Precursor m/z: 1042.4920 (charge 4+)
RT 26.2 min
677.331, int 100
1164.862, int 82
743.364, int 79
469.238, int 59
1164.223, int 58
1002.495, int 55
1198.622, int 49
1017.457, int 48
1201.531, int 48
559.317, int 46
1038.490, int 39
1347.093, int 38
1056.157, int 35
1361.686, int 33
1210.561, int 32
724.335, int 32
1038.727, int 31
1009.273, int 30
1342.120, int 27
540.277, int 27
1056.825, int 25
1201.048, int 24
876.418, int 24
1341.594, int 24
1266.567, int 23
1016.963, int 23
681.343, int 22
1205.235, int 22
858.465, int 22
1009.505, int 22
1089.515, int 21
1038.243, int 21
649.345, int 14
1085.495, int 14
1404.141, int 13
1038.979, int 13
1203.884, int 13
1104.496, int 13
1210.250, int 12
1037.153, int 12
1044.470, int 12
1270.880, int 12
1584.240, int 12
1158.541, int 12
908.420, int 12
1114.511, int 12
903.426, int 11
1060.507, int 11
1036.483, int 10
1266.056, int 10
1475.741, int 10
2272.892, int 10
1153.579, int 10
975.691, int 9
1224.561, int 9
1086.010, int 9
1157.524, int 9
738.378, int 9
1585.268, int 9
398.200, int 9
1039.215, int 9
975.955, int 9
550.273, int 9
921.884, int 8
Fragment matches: y5 559.317, y8 858.465, y10 1060.507, y14++ 743.364, y19++ 1016.963, y20++ 1085.495, y22++ 1157.524, y23++ 1201.048, y25++ 1347.093, y32+++ 1164.223, b4 398.200, b5 469.238, b6 540.277, b7 677.331, b9 903.426, b10 1002.495, b11++ 550.273, b12 1198.622, b13 1361.686, b13++ 681.343, b25++ 1341.594, b29+++ 1036.483, y11-NH3 1158.541, precursor-NH3++++ 1038.243, y19++ isotope 1017.457, precursor-NH3++++ isotope 1038.490
Shortlist:
1. (+27.99)-AAVQAAHPEVPVYIYESSGHGFNNDGRPDSDLADAELAR [long shot, 35%]
Observed mass: 4165.939 Da

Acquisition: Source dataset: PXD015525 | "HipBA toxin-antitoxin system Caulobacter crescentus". The specimen is from Caulobacter vibrioides NA1000. The study examines three hipBA toxin-antitoxin modules in Caulobacter crescentus and their role in antibiotic persistence and phosphorylation of aminoacyl-tRNA synthetases. These runs are an initial phosphoproteome of unstressed wild-type NA1000 in exponential growth, analysed as strong cation exchange fractions enriched for phosphopeptides. Peptides were produced with trypsin as the protease. Spectra from Q Exactive, fragmentation method HCD.